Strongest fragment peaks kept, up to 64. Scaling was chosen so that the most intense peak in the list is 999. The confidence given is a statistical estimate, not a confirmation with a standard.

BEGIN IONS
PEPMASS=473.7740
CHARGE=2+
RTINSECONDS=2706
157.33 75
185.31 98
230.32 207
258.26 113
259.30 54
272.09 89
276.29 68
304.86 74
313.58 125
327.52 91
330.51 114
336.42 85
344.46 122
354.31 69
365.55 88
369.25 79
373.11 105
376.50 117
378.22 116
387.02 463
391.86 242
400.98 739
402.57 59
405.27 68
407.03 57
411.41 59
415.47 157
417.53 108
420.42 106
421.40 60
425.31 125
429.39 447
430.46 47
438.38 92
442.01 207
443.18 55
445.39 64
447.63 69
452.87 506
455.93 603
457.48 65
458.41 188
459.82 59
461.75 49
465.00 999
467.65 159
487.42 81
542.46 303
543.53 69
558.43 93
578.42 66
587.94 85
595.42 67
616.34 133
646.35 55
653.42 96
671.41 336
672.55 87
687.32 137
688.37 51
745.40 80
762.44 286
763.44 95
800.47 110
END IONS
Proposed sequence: IAK[TMT6plex]EEGA
Confidence: confident
Calculated mass: 945.5334 Da | Bond coverage: 6 of 6 | Species: Mus musculus | Precursor neutral mass: 945.533 Da
Matched peaks: 157.33 is a2 | 185.31 is b2 | 276.29 is y3 | 400.98 is b5++ | 405.27 is y4 | 417.53 is y6++ | 429.39 is b6++ | 465.00 is precursor-H2O++ | 542.46 is b3 | 543.53 is b3 isotope | 653.42 is b4-H2O | 671.41 is b4 | 672.55 is b4 isotope | 745.40 is y5-NH3 | 762.44 is y5 | 763.44 is y5 isotope | 800.47 is b5

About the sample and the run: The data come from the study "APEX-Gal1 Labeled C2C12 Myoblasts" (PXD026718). The sample material stems from Mus musculus. Lysate methanol-precipitated, dissolved in urea, reduced with TCEP, alkylated with iodoacetamide, biotinylated proteins enriched on streptavidin beads, trypsin digested, TMT labeled and pooled; EASY PepMap RSLC C18 nanoLC on Orbitrap Fusion Tribrid. The sample: strain: C2C12; material: myoblast cells; treatment: APEX-galectin-1 proximity labeling; extract: streptavidin enrichment of biotinylated proteins. The protease here was trypsin. These are CID spectra acquired on Orbitrap Fusion. Fragment m/z values are accurate only to about 0.5.